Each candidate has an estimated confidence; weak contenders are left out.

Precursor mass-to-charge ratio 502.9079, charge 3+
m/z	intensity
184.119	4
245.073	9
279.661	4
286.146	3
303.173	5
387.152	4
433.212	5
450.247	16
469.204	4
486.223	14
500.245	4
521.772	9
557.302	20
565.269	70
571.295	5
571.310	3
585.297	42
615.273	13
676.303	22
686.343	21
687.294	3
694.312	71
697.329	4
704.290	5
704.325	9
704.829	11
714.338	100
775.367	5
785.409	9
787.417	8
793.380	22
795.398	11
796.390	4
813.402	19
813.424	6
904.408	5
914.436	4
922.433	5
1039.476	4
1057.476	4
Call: VDRDVEVEDFQR (very high, 99%)
Precursor error: -6.1 ppm
Share of listed intensity explained: 86%
Backbone bonds with an ion: 8 of 11
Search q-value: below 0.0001
Protein's organism: Homo sapiens
Measured neutral mass: 1505.702 Da
Stretches of unproven order: D2-D4, Q11-R12
Peak labels: b6+ at 714.338, y5+ at 694.312, y4+ at 565.269, b5+ at 585.297, y6+ at 793.380, y5-H2O+ at 676.303, a6+ at 686.343, a5+ at 557.302, b7+ at 813.402, y3+ at 450.247, b4+ at 486.223, b7-H2O+ at 795.398, y11++ 13C at 704.829, a7+ at 785.409, y11++ at 704.325, int(ED) at 245.073, y7-H2O+ at 904.408, y2+ at 303.173, y6-H2O+ at 775.367, y3-NH3+ at 433.212, b9+ at 1057.476, b4-NH3+ at 469.204, int(RDVE) at 500.245, y2-NH3+ at 286.146

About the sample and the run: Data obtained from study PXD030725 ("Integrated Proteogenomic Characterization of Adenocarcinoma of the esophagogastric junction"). Material from Homo sapiens was analysed. Conditions of this sample: material: esophagogastric junction tissue. Proteolytic enzyme: trypsin. Spectra from autoflex.